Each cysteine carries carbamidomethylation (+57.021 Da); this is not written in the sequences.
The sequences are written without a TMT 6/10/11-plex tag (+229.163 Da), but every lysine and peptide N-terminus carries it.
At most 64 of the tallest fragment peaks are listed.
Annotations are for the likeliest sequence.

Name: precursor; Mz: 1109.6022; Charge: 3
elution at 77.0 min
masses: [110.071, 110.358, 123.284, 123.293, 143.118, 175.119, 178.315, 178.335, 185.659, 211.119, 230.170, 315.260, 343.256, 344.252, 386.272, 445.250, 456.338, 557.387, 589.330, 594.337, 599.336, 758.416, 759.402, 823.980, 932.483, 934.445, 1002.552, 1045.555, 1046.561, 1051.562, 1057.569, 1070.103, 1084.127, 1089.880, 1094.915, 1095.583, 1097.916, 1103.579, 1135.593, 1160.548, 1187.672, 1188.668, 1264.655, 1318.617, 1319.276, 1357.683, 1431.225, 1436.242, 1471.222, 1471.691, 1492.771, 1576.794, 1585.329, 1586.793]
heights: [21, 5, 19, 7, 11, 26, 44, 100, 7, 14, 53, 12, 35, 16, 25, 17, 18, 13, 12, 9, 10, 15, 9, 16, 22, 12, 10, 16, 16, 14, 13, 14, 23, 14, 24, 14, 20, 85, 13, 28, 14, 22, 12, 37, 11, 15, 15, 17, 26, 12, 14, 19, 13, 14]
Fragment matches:
  175.119 y1
  589.330 y5
  934.445 y8
  1160.548 y10
  759.402 y11 2+
  1070.103 y14 2+
  1135.593 y15 2+
  1264.655 y17 2+
  1436.242 y20 2+
  1492.771 y21 2+
  343.256 b1
  456.338 b2
  557.387 b3
  823.980 b10 2+
  1084.127 b12 2+
  1188.668 b14-NH3 2+
  315.260 a1
  230.170 intact tag
Top hit: LITLEEEMTKYKPESEELTAER (confidence 99%)
Modifications: only the fixed ones
Precursor mass error: -2.6 ppm
Bonds covered: 12 of 21
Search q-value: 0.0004
From protein: Protein disulfide-isomerase (P4HB, P07237)
Residues: 317-338
Taxon: Homo sapiens
Precursor neutral mass: 3325.785 Da
Order taken from the database: L4-E5, T9-K10, P13-E14, S15-E17, L18-E21

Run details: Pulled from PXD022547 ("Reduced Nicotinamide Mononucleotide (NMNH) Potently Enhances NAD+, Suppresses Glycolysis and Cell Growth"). The sample derives from Homo sapiens. Recorded for this sample: material: cultured cells. For digestion, trypsin was used. Mass spectrometer Orbitrap Fusion Lumos, fragmentation HCD.